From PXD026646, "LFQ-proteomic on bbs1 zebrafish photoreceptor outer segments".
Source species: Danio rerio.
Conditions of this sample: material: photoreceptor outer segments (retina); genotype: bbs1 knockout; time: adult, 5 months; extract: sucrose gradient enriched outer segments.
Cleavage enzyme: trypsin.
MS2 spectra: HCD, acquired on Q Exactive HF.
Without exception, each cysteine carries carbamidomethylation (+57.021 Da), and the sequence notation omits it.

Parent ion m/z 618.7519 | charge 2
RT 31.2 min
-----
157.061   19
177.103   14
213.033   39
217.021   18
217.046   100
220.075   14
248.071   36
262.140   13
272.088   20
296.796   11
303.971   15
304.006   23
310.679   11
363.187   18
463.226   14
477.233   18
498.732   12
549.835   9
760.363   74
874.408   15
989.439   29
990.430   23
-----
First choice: SCDNPWNTDK (almost certain, 99%)
Modified residues: only the fixed ones; Calculated mass: 1235.4877 Da; Mass error: +1.2 ppm; Bonds covered: 6 of 9; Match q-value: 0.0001; Observed mass: 1235.489 Da; Order not shown by the fragments: S1-C2, P5-W6, D9-K10
What each peak is: 220.075 a2; 248.071 b2; 262.140 y2; 363.187 y3; 477.233 y4; 760.363 y6; 874.408 y7; 989.439 y8